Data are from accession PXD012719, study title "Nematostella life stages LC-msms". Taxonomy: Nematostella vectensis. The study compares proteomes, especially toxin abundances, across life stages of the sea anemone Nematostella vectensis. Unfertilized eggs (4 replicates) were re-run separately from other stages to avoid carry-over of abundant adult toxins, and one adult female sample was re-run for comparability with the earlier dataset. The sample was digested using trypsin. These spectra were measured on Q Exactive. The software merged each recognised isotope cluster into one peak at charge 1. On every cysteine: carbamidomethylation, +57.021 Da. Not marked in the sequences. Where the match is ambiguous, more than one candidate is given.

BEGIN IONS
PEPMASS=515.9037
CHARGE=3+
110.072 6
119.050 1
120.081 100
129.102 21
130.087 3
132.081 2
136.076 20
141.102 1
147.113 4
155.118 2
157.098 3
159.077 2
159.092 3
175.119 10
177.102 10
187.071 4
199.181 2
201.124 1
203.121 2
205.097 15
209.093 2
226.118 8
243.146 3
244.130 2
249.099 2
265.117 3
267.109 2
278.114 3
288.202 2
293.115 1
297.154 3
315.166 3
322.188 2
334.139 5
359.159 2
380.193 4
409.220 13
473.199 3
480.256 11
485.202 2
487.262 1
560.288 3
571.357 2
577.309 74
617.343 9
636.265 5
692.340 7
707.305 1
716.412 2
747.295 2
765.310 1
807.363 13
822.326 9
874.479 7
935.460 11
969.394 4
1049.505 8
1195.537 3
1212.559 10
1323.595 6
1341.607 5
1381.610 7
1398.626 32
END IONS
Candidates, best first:
- FGEYNKDDPASFR - almost certain, 99%
Modified residues: none
Molecular formula: C69H96N18O23
Calculated mass: 1544.6896 Da
Mass error: -0.2 ppm
Matched intensity: 77%
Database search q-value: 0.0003
From protein: Protein transport protein SEC23 (NEMVEDRAFT_v1g187740, A7SB00)
Protein positions: 560-572
Neutral mass: 1544.689 Da
What each peak is: 175.119 = y1, 322.188 = y2, 409.220 = y3, 480.256 = y4, 577.309 = y5, 692.340 = y6, 807.363 = y7, 935.460 = y8, 1049.505 = y9, 1212.559 = y10, 1341.607 = y11, 1398.626 = y12, 205.097 = b2, 334.139 = b3, 969.394 = b8, 485.202 = b8++, 560.288 = y5-NH3, 1195.537 = y10-NH3, 1323.595 = y11-H2O, 1381.610 = y12-NH3, 177.102 = a2, 159.077 = internal AS, 187.071 = internal GE, 243.146 = internal NK, 244.130 = internal KD, 265.117 = internal EY-CO, 278.114 = internal YN, 293.115 = internal EY, 359.159 = internal KDD, 473.199 = internal NKDD, 120.081 = immonium F, 136.076 = immonium Y